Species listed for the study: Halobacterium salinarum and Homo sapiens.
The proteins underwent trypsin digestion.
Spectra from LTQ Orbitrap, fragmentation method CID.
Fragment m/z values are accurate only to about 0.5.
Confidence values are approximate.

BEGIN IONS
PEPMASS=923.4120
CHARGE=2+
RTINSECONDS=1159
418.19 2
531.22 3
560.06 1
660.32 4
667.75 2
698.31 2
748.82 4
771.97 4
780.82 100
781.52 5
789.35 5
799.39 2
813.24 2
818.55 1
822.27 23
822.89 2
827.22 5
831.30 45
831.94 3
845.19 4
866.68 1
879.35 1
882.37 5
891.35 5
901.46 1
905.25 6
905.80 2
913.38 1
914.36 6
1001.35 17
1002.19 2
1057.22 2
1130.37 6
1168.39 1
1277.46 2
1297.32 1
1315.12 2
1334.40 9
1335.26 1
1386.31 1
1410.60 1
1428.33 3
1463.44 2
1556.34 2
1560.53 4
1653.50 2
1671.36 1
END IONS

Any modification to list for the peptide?
Yes, as follows: oxidation on M7.

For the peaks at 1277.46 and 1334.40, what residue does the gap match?
That is a gap of 56.94, so it matches glycine (G) (residue mass 57.02).

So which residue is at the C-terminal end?
The residue is arginine (R).

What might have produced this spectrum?
IATPEGM[Oxidation]EPDEEIQDR (0.99)

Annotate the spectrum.
780.82 -> y(13)(2+) | 831.30 -> y(14)(2+) | 822.27 -> y(14)-H2O(2+) | 1001.35 -> y(8) | 1334.40 -> y(11) | 1130.37 -> y(9) | 827.22 -> b(8)-H2O | 789.35 -> y(6) | 1560.53 -> y(13) | 845.19 -> b(8) | 660.32 -> y(5) | 531.22 -> y(4) | 1428.33 -> b(13) | 1002.19 -> y(8) 13C | 418.19 -> y(3) | 1057.22 -> b(10) | 1277.46 -> y(10) | 1168.39 -> b(11)-H2O | 1335.26 -> y(11) 13C